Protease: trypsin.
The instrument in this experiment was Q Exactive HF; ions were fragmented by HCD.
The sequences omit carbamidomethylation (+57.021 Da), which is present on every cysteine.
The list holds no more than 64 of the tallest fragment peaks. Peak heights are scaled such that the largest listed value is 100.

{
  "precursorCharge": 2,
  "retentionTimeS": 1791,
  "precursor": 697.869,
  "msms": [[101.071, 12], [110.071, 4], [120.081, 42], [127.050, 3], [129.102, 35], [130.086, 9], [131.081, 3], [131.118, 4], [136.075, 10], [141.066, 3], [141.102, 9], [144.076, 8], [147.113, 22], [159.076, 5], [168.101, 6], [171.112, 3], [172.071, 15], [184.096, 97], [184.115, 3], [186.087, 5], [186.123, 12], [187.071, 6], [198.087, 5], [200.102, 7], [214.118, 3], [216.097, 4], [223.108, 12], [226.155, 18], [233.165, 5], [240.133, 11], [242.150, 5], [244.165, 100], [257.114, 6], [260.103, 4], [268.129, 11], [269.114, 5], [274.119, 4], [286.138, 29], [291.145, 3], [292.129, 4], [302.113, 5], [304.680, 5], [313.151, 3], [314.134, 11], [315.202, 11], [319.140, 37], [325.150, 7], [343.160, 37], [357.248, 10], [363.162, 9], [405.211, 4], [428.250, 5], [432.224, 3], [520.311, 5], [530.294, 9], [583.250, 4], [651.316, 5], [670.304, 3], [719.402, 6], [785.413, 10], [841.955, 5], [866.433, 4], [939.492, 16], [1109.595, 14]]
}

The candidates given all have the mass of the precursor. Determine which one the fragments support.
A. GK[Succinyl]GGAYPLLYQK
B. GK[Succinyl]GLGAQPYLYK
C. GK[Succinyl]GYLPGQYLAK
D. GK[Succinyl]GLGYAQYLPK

It is D, GK[Succinyl]GLGYAQYLPK. A count of matched b and y ions gives 4 for A, 6 for B, 4 for C and 9 for D.

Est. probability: 99%
Annotated peaks: Q immonium at 101.071, y1-H2O at 129.102, y1-NH3 at 130.086, Y immonium at 136.075, y1 at 147.113, y2-H2O at 226.155, y2 at 244.165, b2-H2O at 268.129, b2-NH3 at 269.114, b2 at 286.138, int(GYA) at 292.129, b3-H2O at 325.150, b3 at 343.160, y3 at 357.248, int(YAQ) at 363.162, int(QYL) at 405.211, y4 at 520.311, y6 at 719.402, y8 at 939.492, y10 at 1109.595